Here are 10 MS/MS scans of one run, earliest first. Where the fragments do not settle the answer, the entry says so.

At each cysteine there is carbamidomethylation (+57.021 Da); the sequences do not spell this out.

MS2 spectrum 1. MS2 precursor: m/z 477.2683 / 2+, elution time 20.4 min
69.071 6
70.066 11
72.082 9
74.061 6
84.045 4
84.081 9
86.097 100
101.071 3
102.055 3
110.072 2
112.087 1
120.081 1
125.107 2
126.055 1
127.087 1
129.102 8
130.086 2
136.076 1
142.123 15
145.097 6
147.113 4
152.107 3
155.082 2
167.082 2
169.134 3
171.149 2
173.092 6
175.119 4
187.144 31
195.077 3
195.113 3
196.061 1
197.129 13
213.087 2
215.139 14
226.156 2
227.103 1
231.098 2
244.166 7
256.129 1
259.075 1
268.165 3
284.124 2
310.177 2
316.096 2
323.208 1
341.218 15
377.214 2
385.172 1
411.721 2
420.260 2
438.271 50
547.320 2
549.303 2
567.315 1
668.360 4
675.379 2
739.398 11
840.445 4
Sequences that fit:
#1 ITATEPPPK, almost certain, 99%
Ions assigned: 70.07 -> immonium P, 74.06 -> immonium T, 84.05 -> immonium E-H2O, 84.08 -> immonium K-NH3, 86.10 -> immonium L/I, 102.06 -> immonium E, 129.10 -> y1-H2O, 130.09 -> y1-NH3, 145.10 -> internal TA-CO, 147.11 -> y1, 155.08 -> internal TA-H2O, 173.09 -> internal TA, 187.14 -> a2, 195.11 -> internal PP, 197.13 -> b2-H2O, 213.09 -> internal TE-H2O, 215.14 -> b2, 226.16 -> y2-H2O, 227.10 -> internal EP, 231.10 -> internal TE, 244.17 -> y2, 268.17 -> b3-H2O, 323.21 -> y3-H2O, 341.22 -> y3, 411.72 -> y8-H2O++, 420.26 -> y4-H2O, 438.27 -> y4, 549.30 -> y5-H2O, 567.32 -> y5, 668.36 -> y6, 739.40 -> y7, 840.45 -> y8

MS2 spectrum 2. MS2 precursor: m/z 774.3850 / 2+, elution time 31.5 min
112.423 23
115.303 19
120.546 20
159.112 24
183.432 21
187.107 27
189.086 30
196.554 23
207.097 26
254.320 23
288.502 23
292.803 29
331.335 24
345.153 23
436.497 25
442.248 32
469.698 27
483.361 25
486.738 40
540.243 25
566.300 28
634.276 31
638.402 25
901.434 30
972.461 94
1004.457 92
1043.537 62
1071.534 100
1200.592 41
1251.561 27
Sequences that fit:
#1 MSVQRGQNAVQAATS, highly likely, 90%
Ions assigned: 189.09 -> y2-H2O, 207.10 -> y2, 486.74 -> b9++, 901.43 -> b8, 972.46 -> b9, 1043.54 -> a10, 1071.53 -> b10

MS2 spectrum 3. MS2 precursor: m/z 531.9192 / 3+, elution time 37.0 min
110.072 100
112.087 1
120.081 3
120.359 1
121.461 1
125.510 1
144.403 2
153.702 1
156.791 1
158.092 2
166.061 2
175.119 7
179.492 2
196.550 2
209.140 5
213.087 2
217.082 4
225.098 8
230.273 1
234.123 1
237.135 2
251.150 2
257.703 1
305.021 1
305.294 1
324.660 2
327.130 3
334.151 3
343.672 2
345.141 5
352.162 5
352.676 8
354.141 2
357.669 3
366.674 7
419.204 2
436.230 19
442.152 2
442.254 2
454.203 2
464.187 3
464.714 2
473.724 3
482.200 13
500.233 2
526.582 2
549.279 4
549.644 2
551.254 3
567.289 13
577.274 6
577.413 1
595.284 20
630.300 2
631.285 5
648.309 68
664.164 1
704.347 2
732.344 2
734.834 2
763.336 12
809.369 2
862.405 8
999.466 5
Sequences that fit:
#1 HSEQIHVDPDNFR, almost certain, 99%
Ions assigned: 110.07 -> immonium H, 112.09 -> immonium R-NH3, 120.08 -> immonium F, 158.09 -> y1-NH3, 175.12 -> y1, 209.14 -> internal HV-CO, 213.09 -> internal DP, 217.08 -> internal SE, 225.10 -> b2, 237.14 -> internal HV, 251.15 -> internal IH, 324.66 -> y5++, 327.13 -> internal PDN, 345.14 -> internal SEQ, 352.16 -> internal HVD, 354.14 -> b3, 357.67 -> b6-H2O++, 366.67 -> b6++, 419.20 -> y3-NH3, 436.23 -> y3, 454.20 -> a4, 464.19 -> b4-H2O, 464.71 -> b8-H2O++, 473.72 -> b8++, 482.20 -> b4, 500.23 -> y8++, 551.25 -> y4, 567.29 -> a5, 577.27 -> b5-H2O, 595.28 -> b5, 630.30 -> y5-H2O, 631.29 -> y5-NH3, 648.31 -> y5, 704.35 -> a6, 732.34 -> b6, 763.34 -> y6, 862.41 -> y7, 999.47 -> y8

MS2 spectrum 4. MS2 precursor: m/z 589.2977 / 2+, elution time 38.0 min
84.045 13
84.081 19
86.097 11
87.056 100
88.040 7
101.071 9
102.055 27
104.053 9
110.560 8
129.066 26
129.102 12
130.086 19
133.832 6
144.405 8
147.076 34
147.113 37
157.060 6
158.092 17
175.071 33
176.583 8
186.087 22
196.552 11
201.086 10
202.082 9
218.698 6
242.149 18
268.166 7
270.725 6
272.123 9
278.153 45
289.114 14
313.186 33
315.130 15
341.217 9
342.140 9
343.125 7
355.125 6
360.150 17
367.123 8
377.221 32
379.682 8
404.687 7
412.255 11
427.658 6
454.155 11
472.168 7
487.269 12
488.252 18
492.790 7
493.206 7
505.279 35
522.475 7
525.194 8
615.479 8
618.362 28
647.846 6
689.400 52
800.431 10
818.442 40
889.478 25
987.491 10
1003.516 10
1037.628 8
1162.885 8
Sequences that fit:
#1 SSNAEAIQVMK, almost certain, 99%
Ions assigned: 84.05 -> immonium E-H2O, 84.08 -> immonium K-NH3, 86.10 -> immonium L/I, 87.06 -> immonium N, 101.07 -> immonium Q, 102.06 -> immonium E, 104.05 -> immonium M, 129.10 -> y1-H2O, 130.09 -> y1-NH3, 147.08 -> a2, 147.11 -> y1, 157.06 -> b2-H2O, 158.09 -> internal NA-CO, 175.07 -> b2, 186.09 -> internal NA, 201.09 -> internal AE, 202.08 -> internal SN, 242.15 -> internal IQ, 272.12 -> internal AEA, 278.15 -> y2, 289.11 -> b3, 313.19 -> internal AIQ, 315.13 -> internal NAE, 341.22 -> internal IQV, 342.14 -> b4-H2O, 343.13 -> b4-NH3, 360.15 -> b4, 377.22 -> y3, 412.26 -> internal AIQV, 472.17 -> b5-NH3, 487.27 -> y4-H2O, 488.25 -> y4-NH3, 505.28 -> y4, 618.36 -> y5, 689.40 -> y6, 800.43 -> y7-H2O, 818.44 -> y7, 889.48 -> y8, 1003.52 -> y9

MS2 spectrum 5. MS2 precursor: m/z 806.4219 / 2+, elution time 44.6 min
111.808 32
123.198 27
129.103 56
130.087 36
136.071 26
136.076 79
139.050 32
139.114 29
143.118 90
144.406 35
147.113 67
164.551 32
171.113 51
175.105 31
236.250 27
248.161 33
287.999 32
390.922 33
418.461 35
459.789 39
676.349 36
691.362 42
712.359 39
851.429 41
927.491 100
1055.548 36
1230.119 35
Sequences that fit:
#1 AVEGSLQHVVNETTK, highly likely, 90%
Ions assigned: 129.10 -> y1-H2O, 130.09 -> y1-NH3, 143.12 -> a2, 147.11 -> y1, 171.11 -> b2, 248.16 -> y2, 691.36 -> y6, 712.36 -> y13-H2O++, 927.49 -> y8, 1055.55 -> y9

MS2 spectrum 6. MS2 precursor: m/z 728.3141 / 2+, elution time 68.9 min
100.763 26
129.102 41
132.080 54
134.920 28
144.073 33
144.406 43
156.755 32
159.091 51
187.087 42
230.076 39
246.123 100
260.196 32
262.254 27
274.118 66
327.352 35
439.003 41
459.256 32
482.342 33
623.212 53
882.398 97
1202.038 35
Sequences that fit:
#1 SWNDAPCSYDLK, highly likely, 90%
Ions assigned: 129.10 -> y1-H2O, 159.09 -> immonium W, 246.12 -> a2, 260.20 -> y2, 274.12 -> b2, 623.21 -> internal PCSYD, 882.40 -> y7

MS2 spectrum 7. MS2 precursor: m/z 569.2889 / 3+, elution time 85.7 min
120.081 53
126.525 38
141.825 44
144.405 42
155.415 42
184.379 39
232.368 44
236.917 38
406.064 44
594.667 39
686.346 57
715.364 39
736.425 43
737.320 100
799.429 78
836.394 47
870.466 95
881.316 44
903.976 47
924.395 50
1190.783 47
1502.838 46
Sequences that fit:
#1 TIRDEALAVMDQSTR, highly likely, 90%
Ions assigned: 686.35 -> b6, 737.32 -> y6, 799.43 -> b7, 836.39 -> y7, 870.47 -> b8

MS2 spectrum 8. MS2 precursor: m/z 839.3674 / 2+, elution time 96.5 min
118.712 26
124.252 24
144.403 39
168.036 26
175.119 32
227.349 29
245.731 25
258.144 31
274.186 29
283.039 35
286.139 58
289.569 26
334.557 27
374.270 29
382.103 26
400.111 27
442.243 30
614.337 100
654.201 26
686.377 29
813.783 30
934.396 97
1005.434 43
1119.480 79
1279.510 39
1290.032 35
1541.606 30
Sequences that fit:
#1 DGILCNACCPGWVR, almost certain, 99%
Ions assigned: 175.12 -> y1, 258.14 -> a3, 274.19 -> y2, 286.14 -> b3, 614.34 -> y5, 934.40 -> y7, 1005.43 -> y8, 1119.48 -> y9, 1279.51 -> y10

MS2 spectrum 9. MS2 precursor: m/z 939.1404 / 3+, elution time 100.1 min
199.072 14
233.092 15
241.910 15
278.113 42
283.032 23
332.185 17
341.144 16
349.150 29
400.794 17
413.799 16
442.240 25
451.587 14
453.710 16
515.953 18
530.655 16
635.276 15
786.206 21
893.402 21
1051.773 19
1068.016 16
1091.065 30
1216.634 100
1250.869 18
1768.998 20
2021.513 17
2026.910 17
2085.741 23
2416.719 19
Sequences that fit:
#1 YNAANTPNELQQAALPLLSNEQCKK, about even, 60%
Ions assigned: 278.11 -> b2, 341.14 -> internal PNE, 349.15 -> b3, 635.28 -> b6, 1091.07 -> y19++, 1216.63 -> y10

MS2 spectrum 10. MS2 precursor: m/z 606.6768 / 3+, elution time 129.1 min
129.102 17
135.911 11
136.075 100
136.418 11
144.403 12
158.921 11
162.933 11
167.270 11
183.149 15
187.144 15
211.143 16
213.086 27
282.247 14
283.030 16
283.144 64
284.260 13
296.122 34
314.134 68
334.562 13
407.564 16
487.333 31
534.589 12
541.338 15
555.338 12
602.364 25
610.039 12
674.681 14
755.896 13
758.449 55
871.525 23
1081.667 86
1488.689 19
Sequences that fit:
#1 YFPDTIPLIGVDALKR, highly likely, 90%
Ions assigned: 136.08 -> immonium Y, 183.15 -> internal IP-CO, 211.14 -> internal IP, 213.09 -> internal PD, 283.14 -> a2, 296.12 -> internal PDT-H2O, 314.13 -> internal PDT, 487.33 -> y4, 541.34 -> y10++, 602.36 -> y5, 758.45 -> y7, 871.53 -> y8, 1081.67 -> y10

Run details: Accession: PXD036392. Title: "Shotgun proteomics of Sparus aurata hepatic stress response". The biological source of the sample is Sparus aurata. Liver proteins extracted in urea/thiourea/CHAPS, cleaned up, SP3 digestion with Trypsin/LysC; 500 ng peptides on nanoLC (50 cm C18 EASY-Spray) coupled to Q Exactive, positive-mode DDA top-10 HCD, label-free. Conditions of this sample: material: liver; trial: hypoxia; time: 48 h. Enzyme: trypsin. The data come from Q Exactive.